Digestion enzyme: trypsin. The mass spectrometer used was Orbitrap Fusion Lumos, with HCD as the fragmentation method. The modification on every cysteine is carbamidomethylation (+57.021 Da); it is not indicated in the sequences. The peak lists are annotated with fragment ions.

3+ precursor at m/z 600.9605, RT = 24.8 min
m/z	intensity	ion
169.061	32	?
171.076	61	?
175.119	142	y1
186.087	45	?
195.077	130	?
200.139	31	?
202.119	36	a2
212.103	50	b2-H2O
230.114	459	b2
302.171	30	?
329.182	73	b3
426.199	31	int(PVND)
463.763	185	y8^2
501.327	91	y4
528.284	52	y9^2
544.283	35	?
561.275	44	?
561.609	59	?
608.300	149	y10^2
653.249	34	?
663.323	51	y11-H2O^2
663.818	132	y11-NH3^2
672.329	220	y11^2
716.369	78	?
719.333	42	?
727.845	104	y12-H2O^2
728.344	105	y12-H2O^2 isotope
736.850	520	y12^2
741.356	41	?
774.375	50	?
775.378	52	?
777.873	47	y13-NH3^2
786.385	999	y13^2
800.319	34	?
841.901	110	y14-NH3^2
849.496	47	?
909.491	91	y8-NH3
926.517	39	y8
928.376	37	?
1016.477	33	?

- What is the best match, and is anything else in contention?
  {"TQVEQCEPVNDAVRR": 0.99}

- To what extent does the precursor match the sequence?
  Using the theoretical m/z of 600.9601, one obtains an error of +0.7 ppm.

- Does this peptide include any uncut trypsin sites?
  1, on the C-terminal side of R14.